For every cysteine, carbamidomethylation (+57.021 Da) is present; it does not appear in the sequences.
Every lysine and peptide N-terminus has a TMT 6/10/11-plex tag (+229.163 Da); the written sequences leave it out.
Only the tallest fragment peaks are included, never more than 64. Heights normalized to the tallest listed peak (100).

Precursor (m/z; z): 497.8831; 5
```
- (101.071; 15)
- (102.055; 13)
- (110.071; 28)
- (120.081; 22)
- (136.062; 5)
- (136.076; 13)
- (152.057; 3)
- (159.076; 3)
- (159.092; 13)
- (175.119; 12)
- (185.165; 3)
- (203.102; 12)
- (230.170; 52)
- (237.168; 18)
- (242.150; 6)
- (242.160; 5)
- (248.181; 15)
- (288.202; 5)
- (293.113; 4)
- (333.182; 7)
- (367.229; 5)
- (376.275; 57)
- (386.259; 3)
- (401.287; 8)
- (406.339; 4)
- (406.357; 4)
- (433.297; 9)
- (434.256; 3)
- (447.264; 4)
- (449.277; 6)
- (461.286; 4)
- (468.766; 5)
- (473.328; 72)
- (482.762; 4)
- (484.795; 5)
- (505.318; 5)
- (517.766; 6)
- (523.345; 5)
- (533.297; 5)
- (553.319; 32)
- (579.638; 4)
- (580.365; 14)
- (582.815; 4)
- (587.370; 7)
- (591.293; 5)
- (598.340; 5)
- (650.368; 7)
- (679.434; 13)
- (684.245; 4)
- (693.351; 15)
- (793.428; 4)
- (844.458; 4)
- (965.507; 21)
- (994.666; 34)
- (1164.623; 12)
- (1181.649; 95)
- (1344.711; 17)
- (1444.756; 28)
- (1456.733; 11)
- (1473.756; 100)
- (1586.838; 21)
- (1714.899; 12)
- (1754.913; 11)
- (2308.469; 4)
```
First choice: HDPNMKYELQLANPK
Assignment confidence: 99%
Modified residues: only the fixed ones
Ions assigned:
  376.275 y1
  473.328 y2
  237.168 y2^2
  587.370 y3
  367.229 b1
  693.351 b4
  1181.649 b6
  1344.711 b7
  1473.756 b8
  1586.838 b9
  1714.899 b10
  1164.623 b6-NH3
  582.815 b6-NH3^2
  1456.733 b8-NH3
  242.150 LQ internal
  293.113 YE internal
  650.368 KYE internal
  101.071 imm. Q
  102.055 imm. E
  110.071 imm. H
  136.076 imm. Y
  230.170 tag ion

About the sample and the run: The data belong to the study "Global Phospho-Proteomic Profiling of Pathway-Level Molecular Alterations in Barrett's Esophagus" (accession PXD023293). Sample: Homo sapiens. Sample details: material: esophageal biopsy; multiplexed: Barrett's esophagus, paired adjacent normal and non-Barrett's control biopsies. The peptides come from proteins digested with trypsin. Recorded on Q Exactive HF-X. The peak lists were processed by MaxQuant, which moves fragments of known charge to their 1+ m/z.